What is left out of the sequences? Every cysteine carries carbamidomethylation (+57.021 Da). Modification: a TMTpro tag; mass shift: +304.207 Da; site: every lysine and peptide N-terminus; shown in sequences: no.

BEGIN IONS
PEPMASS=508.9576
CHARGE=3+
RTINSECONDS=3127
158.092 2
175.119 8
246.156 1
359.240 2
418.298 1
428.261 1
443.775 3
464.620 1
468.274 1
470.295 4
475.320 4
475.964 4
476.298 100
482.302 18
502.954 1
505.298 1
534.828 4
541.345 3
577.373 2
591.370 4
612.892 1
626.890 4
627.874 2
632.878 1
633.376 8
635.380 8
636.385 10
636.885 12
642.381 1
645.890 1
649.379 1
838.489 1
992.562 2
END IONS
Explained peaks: {"prec-H3PO4+++": 476.298, "y1": 175.119, "b2": 475.320, "b9-H3PO4++": 591.370, "b10-H3PO4++": 626.890, "b8-H3PO4++": 534.828, "y5-H3PO4": 541.345, "b6++": 443.775, "y3": 359.240, "y1-NH3": 158.092, "y4-H3PO4": 428.261, "b1": 418.298, "y2": 246.156, "y10-H3PO4++": 505.298, "prec-H2O+++": 502.954}
Sequence: LGPGTRLS[+79.9663]LAR
P(correct): 0.95
Other possibilities: none found
Modifications: phosphorylation on S8; Chemical formula: C57[13C]7H115N18[15N]2O20P; Monoisotopic mass: 1523.8510 Da; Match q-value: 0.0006; Organism: Homo sapiens; Precursor neutral mass: 1523.851 Da; Order not fixed by the main ion series: P3-R6, L7-S8

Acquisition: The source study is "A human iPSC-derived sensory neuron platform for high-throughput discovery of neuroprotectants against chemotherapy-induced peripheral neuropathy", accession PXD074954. The sample comes from Homo sapiens. Sample details: run type: fraction series; extract: Fe-NTA phosphopeptide enrichment; fraction: 17. Protein cleavage by trypsin. Instrument: Orbitrap Ascend; fragmentation: HCD.